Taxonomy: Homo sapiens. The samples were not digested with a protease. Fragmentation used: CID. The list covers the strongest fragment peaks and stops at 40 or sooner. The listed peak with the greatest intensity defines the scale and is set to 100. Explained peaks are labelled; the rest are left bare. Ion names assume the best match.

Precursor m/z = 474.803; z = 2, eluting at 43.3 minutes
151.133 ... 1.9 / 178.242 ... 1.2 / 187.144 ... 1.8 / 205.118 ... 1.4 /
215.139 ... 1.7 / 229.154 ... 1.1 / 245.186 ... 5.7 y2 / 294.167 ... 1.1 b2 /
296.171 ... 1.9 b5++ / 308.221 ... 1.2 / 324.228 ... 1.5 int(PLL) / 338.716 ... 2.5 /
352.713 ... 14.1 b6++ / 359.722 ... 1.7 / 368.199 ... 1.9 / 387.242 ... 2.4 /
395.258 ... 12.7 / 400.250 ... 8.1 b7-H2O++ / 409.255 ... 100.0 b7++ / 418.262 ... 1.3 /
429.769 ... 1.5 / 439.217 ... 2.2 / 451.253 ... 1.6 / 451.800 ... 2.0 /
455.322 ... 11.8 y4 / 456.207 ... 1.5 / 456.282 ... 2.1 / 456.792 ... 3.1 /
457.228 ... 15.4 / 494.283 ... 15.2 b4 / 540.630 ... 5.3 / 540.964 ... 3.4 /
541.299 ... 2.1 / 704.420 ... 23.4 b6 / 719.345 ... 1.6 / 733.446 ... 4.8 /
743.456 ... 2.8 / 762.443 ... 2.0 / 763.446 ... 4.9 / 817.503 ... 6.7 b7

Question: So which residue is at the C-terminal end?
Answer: Leucine or isoleucine, symbol L/I.

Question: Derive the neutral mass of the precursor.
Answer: 947.591 Da, i.e. (m/z − 1.00728) × 2.

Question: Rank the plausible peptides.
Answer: HRTVPLLL
Confidence: very high, 98%

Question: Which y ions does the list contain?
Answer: y2 and y4.

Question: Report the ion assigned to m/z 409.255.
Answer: The m/z 409.255 peak is b7++, meaning the first 7 residues (HRTVPLL), charge 2+.